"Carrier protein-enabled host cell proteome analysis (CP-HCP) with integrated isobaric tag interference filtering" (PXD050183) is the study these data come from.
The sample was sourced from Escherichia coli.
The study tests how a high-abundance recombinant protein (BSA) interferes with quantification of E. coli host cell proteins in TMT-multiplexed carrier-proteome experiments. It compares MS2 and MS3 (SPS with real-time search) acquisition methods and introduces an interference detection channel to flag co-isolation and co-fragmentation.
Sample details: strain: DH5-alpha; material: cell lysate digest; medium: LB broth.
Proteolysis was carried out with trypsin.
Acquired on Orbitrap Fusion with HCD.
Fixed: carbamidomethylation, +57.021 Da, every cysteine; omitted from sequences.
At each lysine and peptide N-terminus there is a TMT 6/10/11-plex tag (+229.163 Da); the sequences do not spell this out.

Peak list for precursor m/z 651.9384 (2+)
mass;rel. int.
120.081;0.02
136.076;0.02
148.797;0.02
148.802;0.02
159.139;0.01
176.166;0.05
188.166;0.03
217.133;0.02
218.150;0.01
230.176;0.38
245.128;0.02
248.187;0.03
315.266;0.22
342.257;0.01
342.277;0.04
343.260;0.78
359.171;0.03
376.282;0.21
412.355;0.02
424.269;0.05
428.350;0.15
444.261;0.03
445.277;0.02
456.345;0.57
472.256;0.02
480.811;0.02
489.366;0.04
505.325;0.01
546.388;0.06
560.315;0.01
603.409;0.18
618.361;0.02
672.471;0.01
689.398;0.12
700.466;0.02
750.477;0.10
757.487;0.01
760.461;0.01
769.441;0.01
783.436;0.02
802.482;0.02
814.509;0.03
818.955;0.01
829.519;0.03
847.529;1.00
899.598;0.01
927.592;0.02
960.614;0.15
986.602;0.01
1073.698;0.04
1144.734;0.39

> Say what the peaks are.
{"immonium F": 120.081, "internal PF-CO": 217.133, "internal PF": 245.128, "a1": 315.266, "b1": 343.260, "internal PFGG": 359.171, "y1": 376.282, "y6^2": 424.269, "a2": 428.350, "b2": 456.345, "y7^2": 480.811, "y2": 489.366, "y3": 546.388, "y4": 603.409, "a4": 672.471, "b4": 700.466, "y5": 750.477, "b5": 757.487, "b6": 814.509, "y6": 847.529, "a7": 899.598, "b7": 927.592, "y7": 960.614}

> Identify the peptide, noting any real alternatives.
LIPFGGIK 99%

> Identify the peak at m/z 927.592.
m/z 927.592: b7, the first 7 residues (LIPFGGI), charge 1+.

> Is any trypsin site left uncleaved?
It has none.